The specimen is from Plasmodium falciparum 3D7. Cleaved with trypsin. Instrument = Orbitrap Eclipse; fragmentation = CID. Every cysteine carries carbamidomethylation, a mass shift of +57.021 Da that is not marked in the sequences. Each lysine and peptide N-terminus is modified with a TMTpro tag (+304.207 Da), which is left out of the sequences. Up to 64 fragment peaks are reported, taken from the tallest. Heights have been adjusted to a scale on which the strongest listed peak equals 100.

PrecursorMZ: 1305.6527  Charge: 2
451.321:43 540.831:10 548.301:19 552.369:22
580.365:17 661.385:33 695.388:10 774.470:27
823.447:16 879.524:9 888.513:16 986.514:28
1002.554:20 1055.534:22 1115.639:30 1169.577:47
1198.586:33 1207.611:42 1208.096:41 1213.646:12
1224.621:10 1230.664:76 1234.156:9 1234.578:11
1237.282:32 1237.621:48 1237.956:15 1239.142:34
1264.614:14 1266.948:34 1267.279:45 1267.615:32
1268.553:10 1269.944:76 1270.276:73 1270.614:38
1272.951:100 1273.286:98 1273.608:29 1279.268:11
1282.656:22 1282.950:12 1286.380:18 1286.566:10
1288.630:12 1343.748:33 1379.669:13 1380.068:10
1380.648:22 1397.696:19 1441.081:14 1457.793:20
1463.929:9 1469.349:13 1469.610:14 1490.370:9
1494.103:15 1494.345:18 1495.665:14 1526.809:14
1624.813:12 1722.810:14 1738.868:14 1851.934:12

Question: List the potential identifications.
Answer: NEILNNLDINS[Phospho]YNEEK, very high

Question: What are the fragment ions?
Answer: 451.32 = y(1); 548.30 = b(2); 580.37 = y(2); 661.39 = b(3); 774.47 = b(4); 823.45 = y(4); 888.51 = b(5); 986.51 = y(5); 1002.55 = b(6); 1055.53 = y(6)-H3PO4; 1115.64 = b(7); 1169.58 = y(7)-H3PO4; 1213.65 = b(8)-NH3; 1230.66 = b(8); 1282.66 = y(8)-H3PO4; 1343.75 = b(9); 1380.65 = y(8); 1397.70 = y(9)-H3PO4; 1457.79 = b(10); 1495.67 = y(9); 1526.81 = b(11)-H3PO4; 1738.87 = y(12)-H3PO4; 1851.93 = y(13)-H3PO4